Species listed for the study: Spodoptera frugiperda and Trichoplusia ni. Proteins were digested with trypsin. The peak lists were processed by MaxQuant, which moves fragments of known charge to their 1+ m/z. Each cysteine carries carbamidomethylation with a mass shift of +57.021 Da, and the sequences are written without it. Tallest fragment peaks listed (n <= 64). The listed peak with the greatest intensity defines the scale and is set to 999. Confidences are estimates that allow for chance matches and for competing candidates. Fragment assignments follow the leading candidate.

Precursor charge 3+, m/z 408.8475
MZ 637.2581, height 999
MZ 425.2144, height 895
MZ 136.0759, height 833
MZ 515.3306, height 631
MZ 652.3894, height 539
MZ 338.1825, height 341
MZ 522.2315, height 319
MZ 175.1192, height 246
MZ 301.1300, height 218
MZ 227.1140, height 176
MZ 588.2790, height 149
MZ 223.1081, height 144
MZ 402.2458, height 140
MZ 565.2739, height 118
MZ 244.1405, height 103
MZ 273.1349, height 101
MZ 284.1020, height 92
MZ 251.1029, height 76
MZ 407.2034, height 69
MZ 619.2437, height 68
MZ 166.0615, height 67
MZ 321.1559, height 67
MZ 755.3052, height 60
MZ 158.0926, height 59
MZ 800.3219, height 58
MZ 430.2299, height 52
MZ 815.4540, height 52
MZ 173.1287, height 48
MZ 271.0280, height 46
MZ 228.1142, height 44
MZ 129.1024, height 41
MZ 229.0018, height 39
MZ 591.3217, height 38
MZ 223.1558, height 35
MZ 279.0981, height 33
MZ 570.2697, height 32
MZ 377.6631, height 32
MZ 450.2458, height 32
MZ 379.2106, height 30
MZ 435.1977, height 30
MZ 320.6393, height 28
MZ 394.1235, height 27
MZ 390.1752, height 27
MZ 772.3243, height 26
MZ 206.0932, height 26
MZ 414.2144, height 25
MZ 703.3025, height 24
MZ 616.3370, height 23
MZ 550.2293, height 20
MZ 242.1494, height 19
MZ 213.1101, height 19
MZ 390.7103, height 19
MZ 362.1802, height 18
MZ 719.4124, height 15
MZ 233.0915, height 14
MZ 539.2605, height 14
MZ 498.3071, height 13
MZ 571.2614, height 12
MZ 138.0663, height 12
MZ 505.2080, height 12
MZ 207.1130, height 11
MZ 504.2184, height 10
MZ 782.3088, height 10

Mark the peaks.
y1 at 175.1192, y2 at 338.1825, y3 at 425.2144, y3²⁺ at 213.1101, y4 at 588.2790, y5 at 703.3025, b2 at 244.1405, b3 at 407.2034, b4 at 522.2315, b5 at 637.2581, b6 at 800.3219, y1-NH3 at 158.0926, y2-NH3 at 321.1559, y4-H2O at 570.2697, b2-NH3 at 227.1140, b3-NH3 at 390.1752, b4-H2O at 504.2184, b4-NH3 at 505.2080, b5-H2O at 619.2437, b6-H2O at 782.3088, a3 at 379.2106, a6 at 772.3243, int. YS-CO at 223.1081, int. YS-H2O at 233.0915, int. YS at 251.1029, int. YD at 279.0981, int. YDD at 394.1235, int. RYD at 435.1977, int. RYDD at 550.2293, imm(Y) at 136.0759

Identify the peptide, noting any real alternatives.
SRYDDYSYR
Probability: 99%
Competing matches: -